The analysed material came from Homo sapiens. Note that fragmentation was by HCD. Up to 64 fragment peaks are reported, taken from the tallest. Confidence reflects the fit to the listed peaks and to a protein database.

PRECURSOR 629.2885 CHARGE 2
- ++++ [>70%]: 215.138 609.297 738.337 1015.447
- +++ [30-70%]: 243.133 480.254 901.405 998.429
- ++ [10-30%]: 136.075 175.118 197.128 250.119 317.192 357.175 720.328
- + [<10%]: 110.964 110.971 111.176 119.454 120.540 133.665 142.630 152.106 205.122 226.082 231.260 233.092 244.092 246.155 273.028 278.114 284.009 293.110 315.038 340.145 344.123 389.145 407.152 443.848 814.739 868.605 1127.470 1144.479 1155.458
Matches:
#1 LENYEEYAAR 0.99
Chemical formula: C55H80N14O20 | Calculated monoisotopic mass: 1256.5673 Da | Organism: Homo sapiens | Stretches of unproven order: none
Fragment matches: {"1015.447": "y8+", "215.138": "a2+", "738.337": "y6+", "609.297": "y5+", "243.133": "b2+", "480.254": "y4+", "901.405": "y7+", "250.119": "internal-NY-CO", "357.175": "b3+", "136.075": "imm(Y)", "317.192": "y3+", "175.118": "y1+", "720.328": "y6-H2O+", "226.082": "internal-EN-H2O", "1144.479": "y9+", "278.114": "internal-NY", "246.155": "y2+", "389.145": "internal-ENY-H2O", "407.152": "internal-ENY", "293.110": "internal-YE", "244.092": "internal-EN", "340.145": "b3-NH3+"}